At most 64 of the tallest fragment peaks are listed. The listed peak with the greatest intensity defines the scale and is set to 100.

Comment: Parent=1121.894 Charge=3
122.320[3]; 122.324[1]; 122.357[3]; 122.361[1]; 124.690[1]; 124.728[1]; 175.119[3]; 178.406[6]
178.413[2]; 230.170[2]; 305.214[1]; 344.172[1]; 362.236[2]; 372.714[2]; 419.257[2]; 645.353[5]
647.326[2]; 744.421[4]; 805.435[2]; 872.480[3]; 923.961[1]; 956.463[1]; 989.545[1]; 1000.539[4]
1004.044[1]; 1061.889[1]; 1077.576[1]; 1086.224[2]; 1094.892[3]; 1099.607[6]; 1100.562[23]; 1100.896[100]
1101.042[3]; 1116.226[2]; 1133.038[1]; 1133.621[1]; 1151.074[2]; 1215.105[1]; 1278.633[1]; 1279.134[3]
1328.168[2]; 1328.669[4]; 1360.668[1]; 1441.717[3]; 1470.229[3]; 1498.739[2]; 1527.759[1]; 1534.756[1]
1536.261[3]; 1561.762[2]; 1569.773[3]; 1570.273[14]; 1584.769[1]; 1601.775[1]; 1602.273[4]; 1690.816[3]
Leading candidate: [+304.2071]-GGPEVQQVPAGERPLWFIC[+57.0215]SGM[+15.9949]GTQWR
Posterior probability: 0.90
Chemical formula: C143[13C]7H228N40[15N]2O42S2
Calculated mass: 3362.6613 Da
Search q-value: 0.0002
Protein match: Fatty acid synthase (FASN, P49327)
Protein's organism: Homo sapiens
Measured neutral mass: 3362.660 Da
Fragment ions:
- y1, 175.119
- intact tag, 305.214
- y2-NH3, 344.172
- b1, 362.236
- b2, 419.257
- b4, 645.353
- y5, 647.326
- b5, 744.421
- b13(2+), 805.435
- b6, 872.480
- b7, 1000.539
- b8, 1099.607
- p-CH4SO(3+), 1100.562
- y19-CH4SO(2+), 1101.042
- p-NH3(3+), 1116.226
- y19(2+), 1133.038
- b18(2+), 1133.621
- y14-CH4SO, 1690.816

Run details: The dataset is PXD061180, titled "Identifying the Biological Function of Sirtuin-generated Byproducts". The sample under study is from Homo sapiens. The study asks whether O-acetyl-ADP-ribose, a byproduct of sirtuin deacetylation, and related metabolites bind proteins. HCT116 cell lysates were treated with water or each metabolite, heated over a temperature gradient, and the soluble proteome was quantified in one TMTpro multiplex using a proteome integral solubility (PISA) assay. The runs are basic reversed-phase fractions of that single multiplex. Sample details: strain: HCT116; material: cell lysate; extract: soluble fraction after 48-58 °C heat gradient; multiplexed treatments: water control, O-acetyl-ADP-ribose, ADP-ribose, nicotinamide, NAD, AMP (1 mM each). The enzyme used for digestion was trypsin. Note that the data were acquired on Orbitrap Fusion Lumos with HCD fragmentation.